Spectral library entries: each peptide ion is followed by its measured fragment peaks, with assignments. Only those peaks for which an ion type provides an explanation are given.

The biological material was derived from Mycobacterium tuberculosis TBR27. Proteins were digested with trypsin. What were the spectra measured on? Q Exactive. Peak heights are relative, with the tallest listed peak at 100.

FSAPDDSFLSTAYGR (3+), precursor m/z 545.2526
MZ=120.081|INT=89 = immonium F
MZ=136.076|INT=16 = immonium Y
MZ=158.092|INT=7 = y1-NH3
MZ=173.092|INT=3 = internal-TA
MZ=175.119|INT=18 = y1
MZ=185.092|INT=5 = internal-PD-CO
MZ=207.113|INT=20 = a2
MZ=213.087|INT=13 = internal-PD
MZ=215.114|INT=7 = y2-NH3
MZ=217.097|INT=30 = b2-H2O
MZ=232.140|INT=9 = y2
MZ=235.107|INT=13 = b2
MZ=288.135|INT=11 = b3-H2O
MZ=328.114|INT=45 = internal-PDD
MZ=378.176|INT=13 = y3-NH3
MZ=395.204|INT=40 = y3
MZ=399.150|INT=6 = internal-APDD
MZ=415.146|INT=14 = internal-PDDS
MZ=466.241|INT=43 = y4
MZ=562.215|INT=8 = internal-PDDSF
MZ=567.288|INT=41 = y5
MZ=615.237|INT=4 = b6-H2O
MZ=633.248|INT=4 = b6
MZ=636.310|INT=6 = y6-H2O
MZ=654.320|INT=100 = y6
MZ=702.271|INT=9 = b7-H2O
MZ=720.282|INT=6 = b7
MZ=749.396|INT=4 = y7-H2O
MZ=767.403|INT=23 = y7
MZ=849.341|INT=6 = b8-H2O
MZ=867.352|INT=7 = b8
Reliability: high, 99%

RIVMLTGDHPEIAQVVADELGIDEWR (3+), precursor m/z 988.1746
MZ=175.119|INT=11 = y1
MZ=199.107|INT=4 = internal-PE-CO
MZ=227.102|INT=23 = internal-PE
MZ=235.118|INT=4 = internal-HP
MZ=340.186|INT=19 = internal-PEI
MZ=361.198|INT=22 = y2
MZ=411.223|INT=11 = internal-PEIA
MZ=490.239|INT=26 = y3
MZ=500.302|INT=4 = b4
MZ=512.273|INT=28 = b9^2
MZ=539.283|INT=11 = internal-PEIAQ
MZ=560.800|INT=7 = b10^2
MZ=605.264|INT=12 = y4
MZ=613.390|INT=3 = b5
MZ=616.318|INT=7 = b11-H2O^2
MZ=616.811|INT=10 = b11-NH3^2
MZ=625.321|INT=100 = b11^2
MZ=681.862|INT=47 = b12^2
MZ=717.380|INT=63 = b13^2
MZ=772.904|INT=7 = b14-NH3^2
MZ=775.374|INT=28 = y6
MZ=781.410|INT=90 = b14^2
MZ=830.945|INT=43 = b15^2
MZ=869.457|INT=4 = b8-NH3
MZ=880.480|INT=15 = b16^2
MZ=880.975|INT=20 = b16^2 13C
MZ=886.480|INT=73 = b8
MZ=973.513|INT=7 = b18^2
MZ=974.012|INT=12 = b18^2 13C
MZ=982.504|INT=3 = precursor-NH3^3
MZ=982.841|INT=9 = precursor-NH3^3 13C
MZ=1005.526|INT=7 = b9-H2O
MZ=1017.506|INT=26 = y8
MZ=1023.539|INT=81 = b9
MZ=1132.525|INT=28 = y9
MZ=1203.562|INT=52 = y10
MZ=1249.642|INT=4 = b11
MZ=1302.632|INT=66 = y11
MZ=1401.701|INT=27 = y12
MZ=1512.726|INT=8 = y13-NH3
MZ=1529.766|INT=10 = y13
MZ=1530.772|INT=13 = y13 13C
MZ=1600.799|INT=17 = y14
MZ=1601.796|INT=20 = y14 13C
MZ=1713.877|INT=4 = y15
Reliability: high, 99%